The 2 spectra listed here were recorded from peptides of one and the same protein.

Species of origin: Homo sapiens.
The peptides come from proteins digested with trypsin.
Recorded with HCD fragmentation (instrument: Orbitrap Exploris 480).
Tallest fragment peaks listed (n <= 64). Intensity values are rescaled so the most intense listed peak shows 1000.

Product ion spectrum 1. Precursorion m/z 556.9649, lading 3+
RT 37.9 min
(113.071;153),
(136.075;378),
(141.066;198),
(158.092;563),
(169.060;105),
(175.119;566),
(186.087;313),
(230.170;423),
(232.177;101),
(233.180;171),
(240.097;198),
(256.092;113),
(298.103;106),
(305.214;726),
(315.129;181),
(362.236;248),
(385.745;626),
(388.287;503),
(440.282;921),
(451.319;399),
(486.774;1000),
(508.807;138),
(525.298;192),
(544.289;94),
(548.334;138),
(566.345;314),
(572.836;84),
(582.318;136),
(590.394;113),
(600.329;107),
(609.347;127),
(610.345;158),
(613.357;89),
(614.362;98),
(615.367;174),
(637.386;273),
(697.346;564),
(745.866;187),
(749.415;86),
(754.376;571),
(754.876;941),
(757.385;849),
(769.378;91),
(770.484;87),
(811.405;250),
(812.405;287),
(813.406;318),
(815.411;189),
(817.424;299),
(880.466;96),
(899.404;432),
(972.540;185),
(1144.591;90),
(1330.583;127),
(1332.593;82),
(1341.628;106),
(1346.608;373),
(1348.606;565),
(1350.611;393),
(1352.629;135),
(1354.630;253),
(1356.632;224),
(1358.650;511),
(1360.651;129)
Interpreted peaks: 136.08 = imm. Y, 158.09 = y1-NH3+, 175.12 = y1+, 305.21 = intact tag, 362.24 = b1+, 385.75 = y3++, 486.77 = y5++, 525.30 = b2+, 544.29 = y6++, 582.32 = b3+, 590.39 = y2-NH3+, 697.35 = b4+, 770.48 = y3+, 899.40 = b6+, 972.54 = y5+, 1144.59 = y7+
What it could be:
1. [TMTpro]-GYGN[Deamidated]SDYK[TMTpro]R, probability 0.99

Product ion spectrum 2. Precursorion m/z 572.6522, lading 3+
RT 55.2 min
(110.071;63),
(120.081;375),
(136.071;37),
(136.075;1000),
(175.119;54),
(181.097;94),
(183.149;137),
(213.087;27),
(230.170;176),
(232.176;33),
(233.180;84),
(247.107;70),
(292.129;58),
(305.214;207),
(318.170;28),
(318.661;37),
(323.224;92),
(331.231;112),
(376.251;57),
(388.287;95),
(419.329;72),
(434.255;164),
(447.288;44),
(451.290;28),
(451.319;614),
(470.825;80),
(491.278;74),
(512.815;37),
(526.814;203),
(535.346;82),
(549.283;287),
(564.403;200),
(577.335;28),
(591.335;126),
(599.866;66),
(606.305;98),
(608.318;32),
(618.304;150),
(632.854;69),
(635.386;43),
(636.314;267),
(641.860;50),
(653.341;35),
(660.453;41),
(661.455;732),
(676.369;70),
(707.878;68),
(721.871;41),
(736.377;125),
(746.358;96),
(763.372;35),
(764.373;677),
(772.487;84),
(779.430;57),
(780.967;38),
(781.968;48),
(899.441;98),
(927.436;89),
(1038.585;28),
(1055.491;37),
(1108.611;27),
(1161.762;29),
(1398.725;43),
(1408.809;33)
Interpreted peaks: 136.08 = imm. Y, 292.13 = QY internal, 305.21 = intact tag, 331.23 = y3++, 434.26 = b1+, 451.32 = y1+, 549.28 = b2+, 564.40 = y2+, 608.32 = a3+, 618.30 = b3-H2O+, 636.31 = b3+, 661.46 = y3+, 736.38 = a4+, 746.36 = b4-H2O+, 764.37 = b4+, 772.49 = y4-NH3+, 899.44 = a5+, 927.44 = b5+, 1055.49 = b6+
What it could be:
1. [TMTpro]-EN[Deamidated]SQYQPIK[TMTpro], probability 0.99

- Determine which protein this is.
  Complement C5 (C5, P01031).